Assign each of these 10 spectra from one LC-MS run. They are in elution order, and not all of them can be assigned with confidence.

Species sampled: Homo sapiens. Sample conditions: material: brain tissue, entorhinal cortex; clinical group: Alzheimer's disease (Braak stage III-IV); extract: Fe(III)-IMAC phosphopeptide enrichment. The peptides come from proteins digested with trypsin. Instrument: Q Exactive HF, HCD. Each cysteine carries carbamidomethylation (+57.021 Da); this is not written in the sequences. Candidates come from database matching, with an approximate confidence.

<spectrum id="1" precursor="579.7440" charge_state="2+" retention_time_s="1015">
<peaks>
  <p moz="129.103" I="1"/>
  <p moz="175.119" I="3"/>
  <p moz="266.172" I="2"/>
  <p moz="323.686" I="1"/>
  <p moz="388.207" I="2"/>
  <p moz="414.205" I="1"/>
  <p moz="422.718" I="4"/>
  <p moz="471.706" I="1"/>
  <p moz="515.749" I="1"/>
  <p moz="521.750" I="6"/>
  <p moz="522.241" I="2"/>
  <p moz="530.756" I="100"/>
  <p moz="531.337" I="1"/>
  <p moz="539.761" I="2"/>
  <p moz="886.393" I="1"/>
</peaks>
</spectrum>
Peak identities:
ion	m/z
y1	175.119
y4	531.337
y4++	266.172
y5++	323.686
y6++	388.207
y7++	471.706
y7-H3PO4++	422.718
b8-H3PO4	886.393
prec-H3PO4++	530.756
First choice: SES(+79.97)EDSIRR
Estimated probability: 99%
Molecular formula: C41H72N15O22P
Calculated monoisotopic mass: 1157.4714 Da
Precursor neutral mass: 1157.473 Da

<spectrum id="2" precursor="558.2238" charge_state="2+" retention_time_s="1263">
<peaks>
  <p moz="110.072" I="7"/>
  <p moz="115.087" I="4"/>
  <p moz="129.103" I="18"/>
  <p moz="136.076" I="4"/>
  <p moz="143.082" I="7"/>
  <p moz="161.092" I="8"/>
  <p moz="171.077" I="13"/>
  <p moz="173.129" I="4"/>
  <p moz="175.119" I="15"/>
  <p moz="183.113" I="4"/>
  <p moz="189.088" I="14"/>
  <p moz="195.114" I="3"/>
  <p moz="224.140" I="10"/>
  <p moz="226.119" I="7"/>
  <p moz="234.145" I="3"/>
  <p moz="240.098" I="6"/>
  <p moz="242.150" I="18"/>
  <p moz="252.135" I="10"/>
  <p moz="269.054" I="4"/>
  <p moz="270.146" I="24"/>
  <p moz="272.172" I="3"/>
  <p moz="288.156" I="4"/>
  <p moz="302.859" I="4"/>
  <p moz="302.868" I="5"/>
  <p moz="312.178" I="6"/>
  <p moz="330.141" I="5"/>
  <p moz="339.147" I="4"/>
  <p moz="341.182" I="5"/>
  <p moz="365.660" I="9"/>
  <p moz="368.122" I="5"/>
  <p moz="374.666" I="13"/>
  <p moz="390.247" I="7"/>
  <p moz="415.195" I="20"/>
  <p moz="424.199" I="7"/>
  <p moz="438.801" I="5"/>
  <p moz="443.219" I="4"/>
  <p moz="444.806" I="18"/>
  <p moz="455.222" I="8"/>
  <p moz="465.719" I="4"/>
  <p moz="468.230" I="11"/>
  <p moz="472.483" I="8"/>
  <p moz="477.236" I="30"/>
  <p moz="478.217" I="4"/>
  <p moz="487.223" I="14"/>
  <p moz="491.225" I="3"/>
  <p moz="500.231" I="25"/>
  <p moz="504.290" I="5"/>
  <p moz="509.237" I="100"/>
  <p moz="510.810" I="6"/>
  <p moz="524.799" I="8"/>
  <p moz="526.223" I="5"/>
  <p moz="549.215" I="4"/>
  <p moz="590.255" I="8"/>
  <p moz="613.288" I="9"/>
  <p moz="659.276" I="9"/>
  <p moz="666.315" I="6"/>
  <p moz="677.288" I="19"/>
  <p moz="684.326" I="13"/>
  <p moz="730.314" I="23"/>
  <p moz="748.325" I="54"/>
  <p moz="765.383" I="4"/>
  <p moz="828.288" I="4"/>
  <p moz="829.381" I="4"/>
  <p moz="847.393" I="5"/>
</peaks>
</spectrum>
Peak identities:
ion	m/z
y1	175.119
y2	312.178
y3	443.219
y4	590.255
y5	677.288
y5++	339.147
y6	748.325
y6++	374.666
y7	847.393
y7++	424.199
b2	269.054
b3	368.122
y5-CH4SO	613.288
y5-H2O	659.276
y5-H2O++	330.141
y6-CH4SO	684.326
y6-H2O	730.314
y6-H2O++	365.660
y7-H2O	829.381
y7-H2O++	415.195
y8-H3PO4++	465.719
b2-H3PO4	171.077
b3-H3PO4	270.146
b4-H3PO4	341.182
prec-H3PO4++	509.237
prec-CH4SO++	526.223
prec-H2O++	549.215
immonium H	110.072
First choice: ST(+79.97)VASM(+15.99)MHR
Estimated probability: 90%
Alternatives: S(+79.97)TVASM(+15.99)MHR, 5%
The site of the modification is ambiguous.
Molecular formula: C40H71N14O17PS2
Calculated monoisotopic mass: 1114.4301 Da
Precursor neutral mass: 1114.433 Da

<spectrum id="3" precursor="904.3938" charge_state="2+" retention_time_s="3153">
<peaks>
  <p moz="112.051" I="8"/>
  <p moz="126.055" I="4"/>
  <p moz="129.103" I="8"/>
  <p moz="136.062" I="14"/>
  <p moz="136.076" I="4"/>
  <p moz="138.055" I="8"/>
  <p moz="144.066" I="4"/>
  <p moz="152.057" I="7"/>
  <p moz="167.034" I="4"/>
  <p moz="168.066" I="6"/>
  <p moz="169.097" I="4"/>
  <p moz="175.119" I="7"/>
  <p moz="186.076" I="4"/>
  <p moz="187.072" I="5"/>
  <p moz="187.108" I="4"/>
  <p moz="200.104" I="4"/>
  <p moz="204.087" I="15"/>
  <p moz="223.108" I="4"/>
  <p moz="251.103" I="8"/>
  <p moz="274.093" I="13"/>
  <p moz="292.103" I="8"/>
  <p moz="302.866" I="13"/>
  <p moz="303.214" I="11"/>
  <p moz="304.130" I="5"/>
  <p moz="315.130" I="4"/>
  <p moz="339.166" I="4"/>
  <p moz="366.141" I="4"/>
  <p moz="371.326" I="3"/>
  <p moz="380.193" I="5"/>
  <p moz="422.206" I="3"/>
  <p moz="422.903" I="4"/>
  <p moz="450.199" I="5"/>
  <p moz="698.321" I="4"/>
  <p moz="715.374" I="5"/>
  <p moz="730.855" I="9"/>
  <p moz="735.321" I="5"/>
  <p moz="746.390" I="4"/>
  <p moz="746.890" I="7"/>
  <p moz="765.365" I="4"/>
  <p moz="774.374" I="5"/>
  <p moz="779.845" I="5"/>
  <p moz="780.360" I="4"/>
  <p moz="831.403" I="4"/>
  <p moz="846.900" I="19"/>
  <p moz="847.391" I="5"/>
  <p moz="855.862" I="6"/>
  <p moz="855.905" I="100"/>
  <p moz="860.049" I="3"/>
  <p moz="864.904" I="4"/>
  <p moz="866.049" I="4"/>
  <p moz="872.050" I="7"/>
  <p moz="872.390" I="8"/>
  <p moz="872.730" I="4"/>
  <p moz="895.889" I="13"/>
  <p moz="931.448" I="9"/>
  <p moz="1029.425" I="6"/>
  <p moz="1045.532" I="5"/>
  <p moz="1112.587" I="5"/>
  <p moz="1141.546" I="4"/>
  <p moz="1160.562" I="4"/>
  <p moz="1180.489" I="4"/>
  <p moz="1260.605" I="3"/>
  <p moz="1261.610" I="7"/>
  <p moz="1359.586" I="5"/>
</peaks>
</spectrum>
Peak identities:
ion	m/z
y2	303.214
y5	698.321
y8	1029.425
b2	251.103
b4	450.199
y1-H2O	129.103
y6-H3PO4	715.374
y8-H3PO4	931.448
y11-H3PO4	1260.605
b3-H2O	304.130
a2	223.108
a4	422.206
immonium Y	136.076
First choice: YSAQTDITDDS(+79.97)LDRK
Estimated probability: 90%
Molecular formula: C71H115N20O33P
Calculated monoisotopic mass: 1806.7673 Da
Protein's organism: Homo sapiens
Precursor neutral mass: 1806.773 Da

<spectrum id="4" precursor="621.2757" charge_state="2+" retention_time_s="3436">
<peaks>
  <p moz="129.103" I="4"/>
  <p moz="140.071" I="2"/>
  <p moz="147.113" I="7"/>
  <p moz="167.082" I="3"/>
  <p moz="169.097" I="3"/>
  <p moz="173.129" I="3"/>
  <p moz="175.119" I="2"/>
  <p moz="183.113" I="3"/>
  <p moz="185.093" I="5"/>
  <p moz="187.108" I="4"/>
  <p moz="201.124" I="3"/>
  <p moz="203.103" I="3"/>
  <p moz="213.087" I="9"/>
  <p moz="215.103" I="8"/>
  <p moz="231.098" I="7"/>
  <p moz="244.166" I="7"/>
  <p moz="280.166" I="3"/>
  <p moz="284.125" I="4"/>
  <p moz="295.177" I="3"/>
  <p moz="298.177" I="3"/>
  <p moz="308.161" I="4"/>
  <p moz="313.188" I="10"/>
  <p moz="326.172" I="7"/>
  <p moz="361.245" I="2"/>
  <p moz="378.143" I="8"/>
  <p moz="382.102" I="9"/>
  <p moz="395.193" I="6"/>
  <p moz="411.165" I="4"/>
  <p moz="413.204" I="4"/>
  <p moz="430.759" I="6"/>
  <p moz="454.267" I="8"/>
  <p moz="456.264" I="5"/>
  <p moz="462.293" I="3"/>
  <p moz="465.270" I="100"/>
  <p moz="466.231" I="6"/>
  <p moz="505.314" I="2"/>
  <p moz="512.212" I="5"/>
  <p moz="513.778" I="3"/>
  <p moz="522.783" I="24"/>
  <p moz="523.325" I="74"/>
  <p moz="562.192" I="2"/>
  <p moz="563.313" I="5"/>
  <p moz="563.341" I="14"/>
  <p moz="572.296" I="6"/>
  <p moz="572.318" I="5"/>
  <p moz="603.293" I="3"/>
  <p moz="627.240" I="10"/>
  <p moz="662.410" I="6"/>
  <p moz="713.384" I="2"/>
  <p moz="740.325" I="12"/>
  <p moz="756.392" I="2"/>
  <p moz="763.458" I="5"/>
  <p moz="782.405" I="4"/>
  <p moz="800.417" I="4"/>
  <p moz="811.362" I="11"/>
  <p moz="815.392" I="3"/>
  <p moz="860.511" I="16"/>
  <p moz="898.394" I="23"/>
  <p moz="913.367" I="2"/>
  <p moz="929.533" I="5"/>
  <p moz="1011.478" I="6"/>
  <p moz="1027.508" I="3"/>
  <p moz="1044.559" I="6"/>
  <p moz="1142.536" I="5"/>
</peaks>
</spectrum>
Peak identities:
ion	m/z
y1	175.119
y7	913.367
b2	201.124
y7-H3PO4	815.392
y8-H2O++	512.212
b2-H2O	183.113
a2	173.129
prec-H3PO4++	572.296
First choice: LSQS(+79.97)DEDVIR
Estimated probability: 65%
Precursor neutral mass: 1240.537 Da

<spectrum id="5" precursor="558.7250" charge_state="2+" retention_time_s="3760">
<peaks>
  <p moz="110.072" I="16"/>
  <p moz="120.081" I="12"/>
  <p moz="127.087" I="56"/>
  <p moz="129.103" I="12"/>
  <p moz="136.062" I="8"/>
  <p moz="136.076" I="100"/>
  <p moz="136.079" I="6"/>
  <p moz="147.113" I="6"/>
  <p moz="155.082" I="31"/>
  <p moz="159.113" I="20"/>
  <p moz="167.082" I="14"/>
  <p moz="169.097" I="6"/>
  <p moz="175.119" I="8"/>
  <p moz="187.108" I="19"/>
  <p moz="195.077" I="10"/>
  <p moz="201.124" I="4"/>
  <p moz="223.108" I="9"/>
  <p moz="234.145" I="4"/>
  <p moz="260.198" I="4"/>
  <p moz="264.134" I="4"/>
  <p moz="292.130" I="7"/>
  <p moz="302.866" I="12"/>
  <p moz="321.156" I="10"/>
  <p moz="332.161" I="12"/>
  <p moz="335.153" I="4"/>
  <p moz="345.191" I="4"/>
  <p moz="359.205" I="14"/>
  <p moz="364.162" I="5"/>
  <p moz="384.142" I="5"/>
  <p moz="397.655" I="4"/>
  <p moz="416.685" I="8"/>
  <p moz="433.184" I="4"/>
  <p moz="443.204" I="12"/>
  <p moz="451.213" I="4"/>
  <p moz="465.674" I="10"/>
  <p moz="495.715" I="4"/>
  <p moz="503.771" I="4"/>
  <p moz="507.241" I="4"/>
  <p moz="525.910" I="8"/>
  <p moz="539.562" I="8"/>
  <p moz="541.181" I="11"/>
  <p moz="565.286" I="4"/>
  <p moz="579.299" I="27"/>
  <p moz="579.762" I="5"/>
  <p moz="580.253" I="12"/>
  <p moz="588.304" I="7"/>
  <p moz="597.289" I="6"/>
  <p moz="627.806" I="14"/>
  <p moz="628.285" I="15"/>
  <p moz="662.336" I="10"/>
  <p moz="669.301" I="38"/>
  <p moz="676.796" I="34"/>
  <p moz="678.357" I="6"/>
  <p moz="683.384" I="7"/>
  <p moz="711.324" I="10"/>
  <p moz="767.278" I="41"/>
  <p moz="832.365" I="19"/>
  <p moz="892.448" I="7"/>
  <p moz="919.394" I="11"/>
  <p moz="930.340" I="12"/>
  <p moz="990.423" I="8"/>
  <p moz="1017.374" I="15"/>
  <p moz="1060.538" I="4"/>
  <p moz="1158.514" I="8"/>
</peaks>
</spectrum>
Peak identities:
ion	m/z
y4	541.181
y6	767.278
y6++	384.142
y7	930.340
y7++	465.674
y8	1017.374
b2	187.108
y4-H3PO4	443.204
y6-H3PO4	669.301
y6-H3PO4++	335.153
y7-H3PO4	832.365
y7-H3PO4++	416.685
y8-H3PO4	919.394
b2-H2O	169.097
b3-H2O	332.161
a2	159.113
internal PEH	364.162
immonium H	110.072
immonium F	120.081
immonium Y	136.076
First choice: VSYPEHS(+79.97)FA
Estimated probability: 99%
Molecular formula: C48H66N11O18P
Calculated monoisotopic mass: 1115.4325 Da
Protein's organism: Homo sapiens
Precursor neutral mass: 1115.435 Da

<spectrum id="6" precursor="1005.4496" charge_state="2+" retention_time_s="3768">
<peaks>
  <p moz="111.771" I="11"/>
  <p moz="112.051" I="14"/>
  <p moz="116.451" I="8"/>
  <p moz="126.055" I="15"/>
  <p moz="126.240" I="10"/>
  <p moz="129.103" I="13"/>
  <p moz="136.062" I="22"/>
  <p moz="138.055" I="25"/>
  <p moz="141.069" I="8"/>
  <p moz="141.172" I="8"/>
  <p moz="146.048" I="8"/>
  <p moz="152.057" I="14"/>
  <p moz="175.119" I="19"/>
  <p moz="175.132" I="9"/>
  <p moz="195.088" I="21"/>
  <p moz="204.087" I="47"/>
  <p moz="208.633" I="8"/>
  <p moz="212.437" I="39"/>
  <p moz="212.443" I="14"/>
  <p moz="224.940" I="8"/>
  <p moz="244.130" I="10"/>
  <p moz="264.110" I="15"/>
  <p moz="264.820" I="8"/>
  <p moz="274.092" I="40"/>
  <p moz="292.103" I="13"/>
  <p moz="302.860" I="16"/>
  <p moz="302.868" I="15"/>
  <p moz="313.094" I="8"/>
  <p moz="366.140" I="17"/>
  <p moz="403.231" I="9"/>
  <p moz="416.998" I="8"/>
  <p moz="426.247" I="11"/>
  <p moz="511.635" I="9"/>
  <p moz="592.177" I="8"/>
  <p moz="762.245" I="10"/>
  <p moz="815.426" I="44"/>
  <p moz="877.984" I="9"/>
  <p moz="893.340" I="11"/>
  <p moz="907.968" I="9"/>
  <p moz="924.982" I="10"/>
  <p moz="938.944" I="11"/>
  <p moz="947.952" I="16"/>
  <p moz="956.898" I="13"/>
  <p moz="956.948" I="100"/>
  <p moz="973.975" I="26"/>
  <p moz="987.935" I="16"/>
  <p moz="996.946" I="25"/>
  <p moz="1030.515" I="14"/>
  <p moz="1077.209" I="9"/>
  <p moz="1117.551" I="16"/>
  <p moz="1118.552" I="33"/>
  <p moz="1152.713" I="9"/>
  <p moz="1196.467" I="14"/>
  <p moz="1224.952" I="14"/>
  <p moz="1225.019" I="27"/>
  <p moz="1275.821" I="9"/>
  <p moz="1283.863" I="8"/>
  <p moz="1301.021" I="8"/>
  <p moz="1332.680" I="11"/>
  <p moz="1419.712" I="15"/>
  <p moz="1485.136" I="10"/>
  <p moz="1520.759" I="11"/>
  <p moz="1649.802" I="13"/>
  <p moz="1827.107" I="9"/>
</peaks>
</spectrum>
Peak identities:
ion	m/z
y1	175.119
y3	403.231
y7	815.426
y9	1030.515
y10	1117.551
b2	195.088
b5	592.177
b8	893.340
b3-H3PO4	264.110
b7-H2O	762.245
First choice: GHS(+79.97)ETSTLSSQPSIDEVR
Estimated probability: 80%
Alternatives: GHSET(+79.97)STLSSQPSIDEVR, 10%
The site of the modification is ambiguous.
Protein's organism: Homo sapiens
Precursor neutral mass: 2008.885 Da

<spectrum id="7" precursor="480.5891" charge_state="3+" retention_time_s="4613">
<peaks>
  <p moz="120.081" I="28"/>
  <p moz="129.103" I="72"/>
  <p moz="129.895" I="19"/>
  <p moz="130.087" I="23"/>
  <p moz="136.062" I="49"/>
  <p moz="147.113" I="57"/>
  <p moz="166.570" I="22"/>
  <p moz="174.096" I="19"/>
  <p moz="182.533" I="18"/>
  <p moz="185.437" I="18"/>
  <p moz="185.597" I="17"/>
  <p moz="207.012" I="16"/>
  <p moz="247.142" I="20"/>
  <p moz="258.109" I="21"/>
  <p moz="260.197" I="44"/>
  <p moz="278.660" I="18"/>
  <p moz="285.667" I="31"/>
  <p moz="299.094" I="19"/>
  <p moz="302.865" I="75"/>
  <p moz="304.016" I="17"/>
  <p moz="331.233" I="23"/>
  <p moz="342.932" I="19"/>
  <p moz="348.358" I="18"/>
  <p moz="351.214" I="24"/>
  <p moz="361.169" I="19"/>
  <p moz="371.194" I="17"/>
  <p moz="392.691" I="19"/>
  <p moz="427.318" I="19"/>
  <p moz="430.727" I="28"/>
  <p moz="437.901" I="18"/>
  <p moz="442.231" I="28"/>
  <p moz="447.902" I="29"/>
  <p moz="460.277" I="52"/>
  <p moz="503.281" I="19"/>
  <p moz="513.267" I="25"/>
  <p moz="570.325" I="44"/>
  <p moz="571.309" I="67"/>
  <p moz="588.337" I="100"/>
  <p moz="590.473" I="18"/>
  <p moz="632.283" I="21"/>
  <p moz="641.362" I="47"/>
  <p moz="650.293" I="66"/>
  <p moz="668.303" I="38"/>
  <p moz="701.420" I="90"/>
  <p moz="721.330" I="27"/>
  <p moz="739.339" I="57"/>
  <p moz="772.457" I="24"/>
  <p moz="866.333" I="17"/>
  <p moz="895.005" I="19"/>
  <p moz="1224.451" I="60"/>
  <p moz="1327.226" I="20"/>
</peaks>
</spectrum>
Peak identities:
ion	m/z
y1	147.113
y2	260.197
y3	331.233
y4	460.277
y5	588.337
y6	701.420
y6++	351.214
y7	772.457
b6	668.303
b7	739.339
y1-H2O	129.103
y1-NH3	130.087
y5-NH3	571.309
b6-H3PO4	570.325
b6-H2O	650.293
b6-H3PO4++	285.667
b7-H3PO4	641.362
b7-H2O	721.330
b7-H2O++	361.169
internal QE	258.109
internal LQE	371.194
internal ALQE	442.231
First choice: KIS(+79.97)GTTALQEALK
Estimated probability: 90%
Alternatives: KISGT(+79.97)TALQEALK, 10%
The site of the modification is ambiguous.
Molecular formula: C59H107N16O23P
Calculated monoisotopic mass: 1438.7433 Da
Precursor neutral mass: 1438.745 Da

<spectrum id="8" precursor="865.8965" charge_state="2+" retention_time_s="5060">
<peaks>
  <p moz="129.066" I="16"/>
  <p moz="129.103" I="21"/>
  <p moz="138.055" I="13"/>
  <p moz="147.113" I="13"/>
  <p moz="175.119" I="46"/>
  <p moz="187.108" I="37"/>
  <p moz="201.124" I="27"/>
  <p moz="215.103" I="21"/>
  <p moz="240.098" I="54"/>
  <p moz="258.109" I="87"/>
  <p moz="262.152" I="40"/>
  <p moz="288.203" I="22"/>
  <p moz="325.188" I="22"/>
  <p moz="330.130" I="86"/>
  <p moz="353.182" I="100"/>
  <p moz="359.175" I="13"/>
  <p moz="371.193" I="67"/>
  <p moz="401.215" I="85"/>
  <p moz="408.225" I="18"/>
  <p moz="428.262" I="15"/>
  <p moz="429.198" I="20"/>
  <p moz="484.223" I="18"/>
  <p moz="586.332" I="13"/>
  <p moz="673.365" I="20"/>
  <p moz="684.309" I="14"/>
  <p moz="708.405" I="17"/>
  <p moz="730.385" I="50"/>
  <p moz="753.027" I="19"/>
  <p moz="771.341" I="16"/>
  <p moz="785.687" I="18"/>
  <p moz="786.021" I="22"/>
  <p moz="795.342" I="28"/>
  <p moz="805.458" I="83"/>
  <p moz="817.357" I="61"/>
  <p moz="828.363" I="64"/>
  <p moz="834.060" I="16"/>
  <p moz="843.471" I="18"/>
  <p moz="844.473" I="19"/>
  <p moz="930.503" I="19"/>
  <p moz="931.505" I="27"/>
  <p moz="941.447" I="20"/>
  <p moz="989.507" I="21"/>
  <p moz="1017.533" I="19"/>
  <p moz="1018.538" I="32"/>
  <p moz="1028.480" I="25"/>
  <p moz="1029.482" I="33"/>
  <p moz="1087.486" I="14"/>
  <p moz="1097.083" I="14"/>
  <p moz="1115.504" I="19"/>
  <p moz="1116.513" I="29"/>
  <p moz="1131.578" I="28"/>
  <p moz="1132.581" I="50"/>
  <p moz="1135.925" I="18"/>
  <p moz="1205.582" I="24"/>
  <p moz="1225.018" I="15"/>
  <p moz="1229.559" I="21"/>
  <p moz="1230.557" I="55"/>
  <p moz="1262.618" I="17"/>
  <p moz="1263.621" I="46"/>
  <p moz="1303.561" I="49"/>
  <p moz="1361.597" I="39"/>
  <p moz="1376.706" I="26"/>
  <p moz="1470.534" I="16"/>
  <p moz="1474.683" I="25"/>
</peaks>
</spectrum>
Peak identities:
ion	m/z
y1	175.119
y2	288.203
y6	684.309
y7	771.341
y8	828.363
y9	941.447
y10	1028.480
y11	1115.504
y12	1229.559
b2	258.109
b3	371.193
y4-H3PO4	428.262
y6-H3PO4	586.332
y7-H3PO4	673.365
y8-H3PO4	730.385
y9-H3PO4	843.471
y10-H3PO4	930.503
y11-H3PO4	1017.533
y12-H3PO4	1131.578
y13-H3PO4	1262.618
b2-H2O	240.098
b3-H2O	353.182
b4-H2O	484.223
internal SL	201.124
internal LMN	359.175
y9-H3PO4 13C	844.473
First choice: EQLMNSSLGSGTAS(+79.97)LR
Estimated probability: 95%
Molecular formula: C66H116N21O29PS
Calculated monoisotopic mass: 1729.7706 Da
Protein's organism: Homo sapiens
Precursor neutral mass: 1729.778 Da

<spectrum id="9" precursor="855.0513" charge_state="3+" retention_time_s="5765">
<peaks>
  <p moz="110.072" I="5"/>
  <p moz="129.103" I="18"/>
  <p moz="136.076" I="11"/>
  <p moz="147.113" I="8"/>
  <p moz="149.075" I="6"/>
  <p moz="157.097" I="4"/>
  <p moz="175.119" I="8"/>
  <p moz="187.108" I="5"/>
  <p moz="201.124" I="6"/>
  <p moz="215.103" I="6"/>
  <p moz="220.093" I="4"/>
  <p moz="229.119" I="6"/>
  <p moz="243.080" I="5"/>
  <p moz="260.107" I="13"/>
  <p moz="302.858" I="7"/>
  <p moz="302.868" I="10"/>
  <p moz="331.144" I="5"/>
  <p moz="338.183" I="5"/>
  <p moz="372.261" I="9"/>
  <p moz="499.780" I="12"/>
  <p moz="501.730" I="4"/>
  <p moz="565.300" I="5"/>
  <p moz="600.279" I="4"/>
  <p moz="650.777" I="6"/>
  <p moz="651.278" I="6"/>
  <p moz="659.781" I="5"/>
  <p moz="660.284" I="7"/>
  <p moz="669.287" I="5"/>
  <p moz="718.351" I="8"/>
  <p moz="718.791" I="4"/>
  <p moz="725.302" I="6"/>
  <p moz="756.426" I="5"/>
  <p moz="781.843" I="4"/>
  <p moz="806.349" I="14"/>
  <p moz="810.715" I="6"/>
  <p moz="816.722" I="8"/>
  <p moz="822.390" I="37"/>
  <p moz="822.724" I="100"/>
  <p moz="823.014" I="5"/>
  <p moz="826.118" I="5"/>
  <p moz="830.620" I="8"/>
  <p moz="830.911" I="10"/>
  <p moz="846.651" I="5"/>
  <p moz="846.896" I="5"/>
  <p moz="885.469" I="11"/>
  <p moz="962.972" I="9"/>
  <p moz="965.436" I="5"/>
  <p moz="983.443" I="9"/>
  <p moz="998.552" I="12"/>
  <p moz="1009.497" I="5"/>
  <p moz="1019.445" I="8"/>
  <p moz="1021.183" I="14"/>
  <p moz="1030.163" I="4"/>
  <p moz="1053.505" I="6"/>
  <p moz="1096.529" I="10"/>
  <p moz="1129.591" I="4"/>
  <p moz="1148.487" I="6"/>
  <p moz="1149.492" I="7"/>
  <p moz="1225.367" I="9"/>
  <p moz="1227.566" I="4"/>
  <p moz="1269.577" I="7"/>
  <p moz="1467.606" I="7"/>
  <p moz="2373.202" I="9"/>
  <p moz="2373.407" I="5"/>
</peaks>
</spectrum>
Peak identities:
ion	m/z
y1	147.113
y3	372.261
y8	983.443
y9	1096.529
y10	1227.566
b6	718.351
b9	1019.445
b10	1148.487
b13	1467.606
y1-H2O	129.103
y7-H3PO4	756.426
y8-H3PO4	885.469
y8-H2O	965.436
y9-H3PO4	998.552
y9-H3PO4++	499.780
y10-H3PO4	1129.591
y10-H3PO4++	565.300
b12-H2O++	659.781
b13-H2O++	725.302
b14-H2O++	781.843
prec-H3PO4+++	822.390
b12-H2O++ 13C	660.284
prec-H3PO4+++ 13C	822.724
b10 13C	1149.492
First choice: DRFGLEGDEESTMLEESVS(+79.97)PKK
Estimated probability: 70%
Alternatives: DRFGLEGDEESTMLEES(+79.97)VSPKK, 20%
The site of the modification is ambiguous.
Protein's organism: Homo sapiens
Precursor neutral mass: 2562.132 Da

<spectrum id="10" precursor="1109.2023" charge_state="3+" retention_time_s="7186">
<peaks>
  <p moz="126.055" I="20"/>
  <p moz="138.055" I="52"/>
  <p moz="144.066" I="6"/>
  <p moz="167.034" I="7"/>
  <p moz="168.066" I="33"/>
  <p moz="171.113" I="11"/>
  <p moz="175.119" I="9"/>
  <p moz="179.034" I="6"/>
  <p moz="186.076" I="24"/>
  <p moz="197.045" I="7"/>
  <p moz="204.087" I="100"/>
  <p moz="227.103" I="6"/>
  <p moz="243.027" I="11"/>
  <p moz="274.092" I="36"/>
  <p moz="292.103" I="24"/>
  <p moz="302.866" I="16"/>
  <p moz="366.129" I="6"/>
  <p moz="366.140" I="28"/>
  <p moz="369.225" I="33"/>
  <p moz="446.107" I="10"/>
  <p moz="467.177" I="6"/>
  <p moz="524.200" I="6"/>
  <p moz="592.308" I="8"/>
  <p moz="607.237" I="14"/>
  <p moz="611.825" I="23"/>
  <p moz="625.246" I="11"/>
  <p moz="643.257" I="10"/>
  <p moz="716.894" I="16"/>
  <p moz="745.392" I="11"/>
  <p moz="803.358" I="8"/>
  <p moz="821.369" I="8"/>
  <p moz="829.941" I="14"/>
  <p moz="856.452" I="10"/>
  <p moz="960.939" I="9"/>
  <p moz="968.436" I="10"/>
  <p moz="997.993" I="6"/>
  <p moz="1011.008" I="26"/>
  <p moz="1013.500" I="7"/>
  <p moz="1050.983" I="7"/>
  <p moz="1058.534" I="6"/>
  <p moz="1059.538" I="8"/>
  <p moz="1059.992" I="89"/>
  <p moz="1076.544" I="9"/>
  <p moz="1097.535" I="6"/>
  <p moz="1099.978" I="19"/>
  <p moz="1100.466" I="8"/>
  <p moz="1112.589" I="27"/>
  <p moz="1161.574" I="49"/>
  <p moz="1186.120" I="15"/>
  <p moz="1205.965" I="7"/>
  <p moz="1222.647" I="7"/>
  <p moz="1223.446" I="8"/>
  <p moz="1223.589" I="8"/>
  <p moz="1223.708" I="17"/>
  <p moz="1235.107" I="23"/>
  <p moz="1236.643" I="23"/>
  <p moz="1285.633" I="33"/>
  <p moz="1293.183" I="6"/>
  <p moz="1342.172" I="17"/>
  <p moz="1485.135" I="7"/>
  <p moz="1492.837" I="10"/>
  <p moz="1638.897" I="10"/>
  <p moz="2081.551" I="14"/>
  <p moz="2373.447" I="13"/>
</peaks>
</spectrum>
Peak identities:
ion	m/z
y1	175.119
y3	369.225
y10	1222.647
y10++	611.825
y12++	716.894
y14++	829.941
y17++	1013.500
y20++	1161.574
y21++	1235.107
y22++	1285.633
y23++	1342.172
b2	227.103
b6	643.257
y20-H3PO4++	1112.589
y21-H3PO4++	1186.120
y22-H3PO4++	1236.643
y23-H3PO4++	1293.183
b4-H2O	467.177
b5-H2O	524.200
b6-H2O	625.246
prec-H3PO4+++	1076.544
First choice: EPEEGTLTFPAQSLS(+79.97)PEPLPQEEEKLPPR
Estimated probability: 75%
Alternatives: EPEEGTLTFPAQS(+79.97)LSPEPLPQEEEKLPPR, 15%
The site of the modification is ambiguous.
Protein's organism: Homo sapiens
Precursor neutral mass: 3324.585 Da